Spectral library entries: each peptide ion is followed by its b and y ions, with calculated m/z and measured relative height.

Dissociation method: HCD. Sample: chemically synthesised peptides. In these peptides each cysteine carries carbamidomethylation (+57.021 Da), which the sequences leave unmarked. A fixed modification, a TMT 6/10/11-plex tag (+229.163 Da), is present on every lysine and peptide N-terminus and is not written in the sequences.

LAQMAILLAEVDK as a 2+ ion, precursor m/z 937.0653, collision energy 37
343.254	48	b1
376.276	100	y1
414.291	44	b2
491.303	28	y2
542.350	64	b3
590.371	27	y3
673.390	52	b4
719.414	22	y4
744.428	84	b5
790.451	39	y5
857.512	73	b6
903.535	34	y6
970.596	57	b7
1016.619	35	y7
1083.680	27	b8
1129.703	16	y8
1154.717	14	b9
1200.740	20	y9
1283.760	12	b10
1331.781	12	y10
1382.828	4	b11
1459.839	8	y11
1497.855	9	b12
1530.876	11	y12

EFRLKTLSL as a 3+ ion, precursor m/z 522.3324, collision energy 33
132.102	14	y1
219.134	35	y2
331.695	19	b3 2+
359.213	55	b1
506.281	5	b2
530.358	6	y7 2+
603.892	100	y8 2+
673.932	6	b7 2+
717.448	4	b8 2+
790.524	4	y5
903.608	5	y6

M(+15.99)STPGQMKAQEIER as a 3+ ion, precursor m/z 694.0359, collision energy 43
175.119	100	y1
304.162	9	y2
377.206	6	b1
417.246	25	y3
464.238	4	b2
546.288	6	y4
551.825	4	y7 2+
565.285	7	b3
617.345	6	y8 2+
668.362	1	b8 2+
674.347	6	y5
681.374	4	y9 2+
709.885	4	y10 2+
719.360	1	b5
745.384	14	y6
758.411	38	y11 2+
808.935	13	y12 2+
832.431	1	b11 2+
847.418	1	b6
852.451	8	y13 2+
1102.642	3	y7
1233.682	2	y8
1418.762	1	y10
1515.815	2	y11

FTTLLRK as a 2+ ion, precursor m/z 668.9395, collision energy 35
376.276	100	y1
377.239	48	b1
379.776	4	y4 2+
430.300	5	y5 2+
478.286	19	b2
480.824	8	y6 2+
481.305	17	b6 2+
532.377	9	y2
579.334	23	b3
645.461	11	y3
692.418	33	b4
758.545	11	y4
805.502	27	b5
859.593	24	y5
960.640	59	y6
961.603	51	b6

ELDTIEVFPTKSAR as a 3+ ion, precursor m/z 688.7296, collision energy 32
175.119	29	y1
333.188	4	y3
359.213	25	b1
444.777	50	y6 2+
472.297	12	b2
518.311	38	y7 2+
567.845	67	y8 2+
587.324	67	b3
632.367	12	y9 2+
739.432	83	y11 2+
791.494	4	y5
796.946	17	y12 2+
801.456	38	b5
853.488	33	y13 2+
866.500	4	b11 2+
888.546	88	y6
910.016	8	b12 2+
930.498	100	b6
945.535	29	b13 2+
1029.567	38	b7
1035.615	29	y7
1134.683	12	y8
1176.635	12	b8
1263.726	12	y9